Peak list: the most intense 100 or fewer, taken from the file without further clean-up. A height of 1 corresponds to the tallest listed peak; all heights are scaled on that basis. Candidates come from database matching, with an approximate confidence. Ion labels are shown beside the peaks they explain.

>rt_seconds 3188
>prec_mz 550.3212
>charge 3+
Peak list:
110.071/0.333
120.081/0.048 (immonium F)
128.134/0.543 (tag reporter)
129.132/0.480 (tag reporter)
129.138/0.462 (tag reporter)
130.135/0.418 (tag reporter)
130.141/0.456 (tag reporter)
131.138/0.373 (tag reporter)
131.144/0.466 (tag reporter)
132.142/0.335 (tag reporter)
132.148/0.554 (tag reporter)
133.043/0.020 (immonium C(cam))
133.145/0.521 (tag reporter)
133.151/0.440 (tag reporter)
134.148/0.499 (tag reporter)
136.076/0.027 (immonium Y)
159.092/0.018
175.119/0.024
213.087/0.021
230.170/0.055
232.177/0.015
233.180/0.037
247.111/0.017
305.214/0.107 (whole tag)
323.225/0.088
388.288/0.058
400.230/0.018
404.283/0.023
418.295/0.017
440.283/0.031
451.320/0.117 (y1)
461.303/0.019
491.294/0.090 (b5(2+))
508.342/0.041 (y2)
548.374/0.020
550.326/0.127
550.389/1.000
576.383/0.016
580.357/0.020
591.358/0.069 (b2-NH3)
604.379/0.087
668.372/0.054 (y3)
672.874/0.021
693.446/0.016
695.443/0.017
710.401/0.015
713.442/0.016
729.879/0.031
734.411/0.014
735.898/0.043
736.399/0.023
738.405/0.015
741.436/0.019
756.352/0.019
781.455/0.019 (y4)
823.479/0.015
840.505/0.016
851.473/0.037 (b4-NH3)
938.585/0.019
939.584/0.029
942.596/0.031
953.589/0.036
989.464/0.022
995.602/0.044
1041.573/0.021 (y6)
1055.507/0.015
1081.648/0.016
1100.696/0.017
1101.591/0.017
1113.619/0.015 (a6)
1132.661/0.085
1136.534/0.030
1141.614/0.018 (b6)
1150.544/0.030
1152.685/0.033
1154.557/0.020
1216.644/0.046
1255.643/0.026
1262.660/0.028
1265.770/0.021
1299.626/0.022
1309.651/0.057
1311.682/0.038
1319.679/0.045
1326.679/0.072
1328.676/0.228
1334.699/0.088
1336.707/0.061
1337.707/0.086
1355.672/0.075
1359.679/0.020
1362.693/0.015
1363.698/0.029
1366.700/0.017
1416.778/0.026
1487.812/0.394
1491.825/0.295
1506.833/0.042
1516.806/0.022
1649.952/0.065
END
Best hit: (tmtpro)-RFPYLC(cam)GK(tmtpro), 0.90
PTMs: a TMTpro tag on the N-terminus, carbamidomethylation on C6 and a TMTpro tag on K8; Precursor error: +0.1 ppm; Share of listed intensity explained: 58%; Bonds covered: 5 of 7; From protein: Sodium- and chloride-dependent GABA transporter 1 (Slc6a1, P23978); Position in protein: 69-76; Protein's organism: Rattus norvegicus; Measured neutral mass: 1647.942 Da; Peptide ends: one end was not made by the enzyme; Residues the ladder does not order: R1-F2, P3-Y4

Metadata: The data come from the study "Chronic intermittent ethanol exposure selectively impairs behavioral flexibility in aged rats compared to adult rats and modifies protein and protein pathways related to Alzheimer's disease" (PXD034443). Sampled organism(s): Rattus norvegicus. The sample: material: hippocampus; time: aged (70 weeks old at start); tmt mix: ethanol gavage and water gavage rats; fraction: 22. Cleavage enzyme: trypsin. Instrument: Q Exactive HF.